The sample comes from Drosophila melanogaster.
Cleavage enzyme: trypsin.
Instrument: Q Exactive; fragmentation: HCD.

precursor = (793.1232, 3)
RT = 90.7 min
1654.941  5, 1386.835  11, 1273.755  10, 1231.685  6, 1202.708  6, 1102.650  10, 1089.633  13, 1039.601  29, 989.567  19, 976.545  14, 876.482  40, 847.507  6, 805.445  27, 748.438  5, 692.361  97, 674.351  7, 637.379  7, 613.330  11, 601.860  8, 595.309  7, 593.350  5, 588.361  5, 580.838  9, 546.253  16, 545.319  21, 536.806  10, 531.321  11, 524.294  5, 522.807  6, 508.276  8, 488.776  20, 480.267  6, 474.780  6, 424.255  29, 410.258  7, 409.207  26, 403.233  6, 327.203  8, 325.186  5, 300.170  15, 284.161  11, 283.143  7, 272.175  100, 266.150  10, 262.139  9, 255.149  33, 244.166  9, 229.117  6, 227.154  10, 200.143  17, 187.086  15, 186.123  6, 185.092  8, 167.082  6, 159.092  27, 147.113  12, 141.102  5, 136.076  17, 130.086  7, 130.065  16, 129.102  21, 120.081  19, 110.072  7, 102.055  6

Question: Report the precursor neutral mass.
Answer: 2376.348 Da, i.e. (m/z − 1.00728) × 3.

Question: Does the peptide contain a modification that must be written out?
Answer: No modification to report.

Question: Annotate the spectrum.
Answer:
mz,ion
272.175,a2
692.361,y6
876.482,y8
424.255,int(PPTK)
1039.601,y19^2
159.092,imm W
805.445,y7
409.207,y3
129.102,y1-18
989.567,y9
120.081,imm F
546.253,int(PSVFD)
300.170,b2
147.113,y1
284.161,int(PSV)
1102.650,y10
266.150,int(PSV-18)
262.139,y2
185.092,int(PS)
508.276,y4
327.203,int(PTK)
130.086,y1-17
674.351,y6-18
595.309,y5
229.117,int(VE)
1231.685,y11
167.082,int(PS-18)
102.055,imm E
325.186,int(PLN)
1654.941,y15

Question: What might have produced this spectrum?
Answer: WIPPTKPLNVELLALPSVFDK
Confidence: 0.99

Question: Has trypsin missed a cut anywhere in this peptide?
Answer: Count: 0.